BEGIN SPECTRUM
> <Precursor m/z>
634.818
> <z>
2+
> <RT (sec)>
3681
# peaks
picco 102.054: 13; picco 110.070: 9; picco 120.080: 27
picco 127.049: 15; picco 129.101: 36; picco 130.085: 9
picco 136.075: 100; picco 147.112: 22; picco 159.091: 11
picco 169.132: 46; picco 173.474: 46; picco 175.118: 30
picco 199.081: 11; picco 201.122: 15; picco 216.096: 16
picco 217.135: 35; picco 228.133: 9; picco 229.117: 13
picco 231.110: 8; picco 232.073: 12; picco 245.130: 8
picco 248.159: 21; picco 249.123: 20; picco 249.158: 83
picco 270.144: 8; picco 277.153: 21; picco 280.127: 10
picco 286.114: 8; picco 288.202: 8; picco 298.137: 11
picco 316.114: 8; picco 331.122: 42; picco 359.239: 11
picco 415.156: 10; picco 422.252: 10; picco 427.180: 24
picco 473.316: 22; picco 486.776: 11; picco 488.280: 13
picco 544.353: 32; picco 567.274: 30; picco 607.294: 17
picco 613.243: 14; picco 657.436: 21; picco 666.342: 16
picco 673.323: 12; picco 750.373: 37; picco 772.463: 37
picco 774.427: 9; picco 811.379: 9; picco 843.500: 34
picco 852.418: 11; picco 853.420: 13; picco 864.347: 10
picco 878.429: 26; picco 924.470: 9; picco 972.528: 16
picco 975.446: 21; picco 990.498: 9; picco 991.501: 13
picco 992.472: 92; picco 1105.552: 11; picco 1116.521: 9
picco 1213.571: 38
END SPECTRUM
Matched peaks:
175.118	y1 +R
288.202	y2 +L
359.239	y3 +A
488.280	y4 +E
750.373	y6 +DF
878.429	y7 +Q
992.472	y8 +N
1105.552	y9 +L
277.153	b2 +YL
975.446	y8-NH3
249.158	a2
102.054	immonium E
120.080	immonium F
136.075	immonium Y
Top candidate: YLNQDFEALR - 0.99
Intensity explained: 36%
Residues the ladder does not order: D5-F6

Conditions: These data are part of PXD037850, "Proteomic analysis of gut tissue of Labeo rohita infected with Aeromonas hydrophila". Origin (species): Labeo rohita. Proteomic comparison of intestine tissue of Labeo rohita (rohu) infected with Aeromonas hydrophila versus PBS-injected controls, sampled 48 hours after challenge. Label-free discovery proteomics on four pooled samples per group, with targeted SRM validation. Cleavage enzyme: trypsin. Instrument and fragmentation method: Orbitrap Fusion, HCD.